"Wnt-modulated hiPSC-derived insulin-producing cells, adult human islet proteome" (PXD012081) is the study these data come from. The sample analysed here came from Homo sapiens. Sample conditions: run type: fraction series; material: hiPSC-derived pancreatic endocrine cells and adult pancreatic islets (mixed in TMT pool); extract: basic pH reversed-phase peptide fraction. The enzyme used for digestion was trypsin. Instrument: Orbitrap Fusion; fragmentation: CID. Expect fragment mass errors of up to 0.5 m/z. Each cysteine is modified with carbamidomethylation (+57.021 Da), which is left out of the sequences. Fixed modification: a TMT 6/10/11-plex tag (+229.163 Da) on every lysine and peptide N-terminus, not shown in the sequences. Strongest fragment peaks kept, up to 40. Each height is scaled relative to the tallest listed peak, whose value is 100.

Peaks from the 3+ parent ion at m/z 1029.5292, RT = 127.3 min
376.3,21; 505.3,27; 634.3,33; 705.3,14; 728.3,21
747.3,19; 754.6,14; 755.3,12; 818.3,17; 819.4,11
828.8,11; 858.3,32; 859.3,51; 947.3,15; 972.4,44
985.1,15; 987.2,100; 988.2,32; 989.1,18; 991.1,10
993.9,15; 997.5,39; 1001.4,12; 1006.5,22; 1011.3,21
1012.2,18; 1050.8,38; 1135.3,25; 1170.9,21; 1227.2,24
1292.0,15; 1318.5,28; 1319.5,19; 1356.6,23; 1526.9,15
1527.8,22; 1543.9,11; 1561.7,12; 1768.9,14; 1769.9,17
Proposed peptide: ACIANVEPNQTVEINEQEALEEK
Estimated confidence: strong
Alternatives: none found
Theoretical neutral mass: 3085.5643 Da; Backbone bonds with an ion: 12 of 22; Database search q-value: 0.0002; Species: Homo sapiens; Neutral mass: 3085.566 Da; Order not shown by the fragments: A1-V6, P8-V12, N15-E16
Identified fragments: y1 (376.3); y2 (505.3); y3 (634.3); y4 (747.3); y5 (818.3); y6 (947.3); y9 (1318.5); y16++ (1050.8); b6 (858.3); b7 (987.2); b12 (1526.9); b13++ (828.8); b14 (1768.9); b16++ (1006.5); b18++ (1135.3); b19++ (1170.9); b20++ (1227.2); b21++ (1292.0); b22++ (1356.6); b11-H2O++ (705.3); b16-H2O++ (997.5); y5 isotope (819.4); b7 isotope (988.2); y9 isotope (1319.5); b14 isotope (1769.9)